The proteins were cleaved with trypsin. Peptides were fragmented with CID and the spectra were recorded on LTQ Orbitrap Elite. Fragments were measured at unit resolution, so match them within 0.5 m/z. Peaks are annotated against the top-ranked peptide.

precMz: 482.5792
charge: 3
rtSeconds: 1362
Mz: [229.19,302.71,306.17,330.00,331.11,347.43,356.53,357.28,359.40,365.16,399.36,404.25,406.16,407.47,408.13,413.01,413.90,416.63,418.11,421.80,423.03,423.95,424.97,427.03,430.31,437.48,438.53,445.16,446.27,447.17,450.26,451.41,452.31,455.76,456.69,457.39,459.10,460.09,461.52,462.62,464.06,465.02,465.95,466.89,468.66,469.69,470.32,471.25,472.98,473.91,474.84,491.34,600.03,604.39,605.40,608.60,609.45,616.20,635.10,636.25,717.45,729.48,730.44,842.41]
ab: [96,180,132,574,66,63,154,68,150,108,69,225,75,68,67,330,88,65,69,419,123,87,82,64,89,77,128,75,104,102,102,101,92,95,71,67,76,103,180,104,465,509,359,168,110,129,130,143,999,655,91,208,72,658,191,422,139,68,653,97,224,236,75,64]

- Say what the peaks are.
  229.19 -> a(2)+, 302.71 -> y(5)++, 330.00 -> b(6)++, 359.40 -> y(6)++, 365.16 -> b(7)++, 404.25 -> y(3)+, 421.80 -> b(8)++, 491.34 -> y(4)+, 604.39 -> y(5)+, 605.40 -> y(5)+ M+1, 717.45 -> y(6)+, 729.48 -> b(7)+, 730.44 -> b(7)+ M+1, 842.41 -> b(8)+

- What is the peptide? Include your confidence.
    QKGDNDAIISQEK (very likely)

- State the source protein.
  Lysophospholipase (SAMEA1710456_02649, A0AAX3H6U2), residues 256 to 268; number of other genes with the same peptide: 1.

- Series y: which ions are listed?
  y3, y4, y5 and y6.

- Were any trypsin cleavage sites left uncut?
  Missed cleavages: 1; C-terminal to K2.